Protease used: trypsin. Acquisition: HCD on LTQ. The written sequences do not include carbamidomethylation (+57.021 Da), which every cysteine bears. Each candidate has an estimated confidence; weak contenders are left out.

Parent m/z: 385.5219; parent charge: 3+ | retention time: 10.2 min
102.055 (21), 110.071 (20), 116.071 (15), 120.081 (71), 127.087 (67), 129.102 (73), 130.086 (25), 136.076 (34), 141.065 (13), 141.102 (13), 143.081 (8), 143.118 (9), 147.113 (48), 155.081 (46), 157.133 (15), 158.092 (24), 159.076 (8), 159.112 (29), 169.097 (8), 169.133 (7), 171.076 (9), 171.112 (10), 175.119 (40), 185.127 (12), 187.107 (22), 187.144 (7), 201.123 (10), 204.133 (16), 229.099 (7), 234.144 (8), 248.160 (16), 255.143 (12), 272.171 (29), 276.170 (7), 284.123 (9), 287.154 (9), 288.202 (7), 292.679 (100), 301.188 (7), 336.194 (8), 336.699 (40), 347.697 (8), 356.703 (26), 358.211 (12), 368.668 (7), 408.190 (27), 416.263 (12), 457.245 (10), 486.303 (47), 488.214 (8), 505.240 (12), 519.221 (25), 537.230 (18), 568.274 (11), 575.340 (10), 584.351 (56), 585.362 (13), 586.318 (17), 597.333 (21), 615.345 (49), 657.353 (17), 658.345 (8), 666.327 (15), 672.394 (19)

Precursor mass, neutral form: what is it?
1153.544 Da = 3 × (m/z − 1.00728).

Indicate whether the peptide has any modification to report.
Nope.

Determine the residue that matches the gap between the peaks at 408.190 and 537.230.
Spacing 129.040 -> glutamate (E), residue mass 129.043.

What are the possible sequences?
FKDNLECTK [0.99]

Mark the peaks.
E immonium (102.055), y2-NH3++ (116.071), F immonium (120.081), y1-H2O (129.102), y1-NH3 (130.086), y1 (147.113), y2 (248.160), b2 (276.170), y3 (408.190), b4-NH3 (488.214), b4 (505.240), y4-H2O (519.221), y4 (537.230)

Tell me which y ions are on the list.
y1, y2, y3 and y4.